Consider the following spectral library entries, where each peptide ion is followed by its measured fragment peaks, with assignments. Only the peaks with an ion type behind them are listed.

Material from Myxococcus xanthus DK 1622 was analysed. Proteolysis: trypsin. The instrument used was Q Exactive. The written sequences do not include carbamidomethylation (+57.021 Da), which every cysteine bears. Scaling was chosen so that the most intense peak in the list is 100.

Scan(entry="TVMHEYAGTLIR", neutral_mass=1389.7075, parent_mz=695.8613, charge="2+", mz=np.array([102.055, 104.053, 110.072, 136.076, 158.092, 173.129, 175.119, 183.113, 201.123, 239.114, 241.112, 267.109, 269.106, 271.176, 398.149, 441.227, 469.222, 530.283, 559.357, 595.803, 598.266, 630.393, 687.353, 793.456, 904.493, 922.498, 1059.560]), intensity=np.array([13, 13, 75, 5, 5, 100, 42, 31, 85, 7, 14, 21, 41, 5, 18, 12, 15, 71, 21, 34, 15, 28, 5, 74, 5, 94, 46]), assignment=["E immonium", "M immonium", "H immonium", "Y immonium", "y1-17", "a2", "y1", "b2-18", "b2", "int HE-28", "int MH-28", "int HE", "int MH", "y2-17", "int MHE", "a4", "b4", "y9^2+", "y5", "y10^2+", "b5", "y6", "p-17^2+", "y7", "y8-18", "y8", "y9"])
Reliability: secure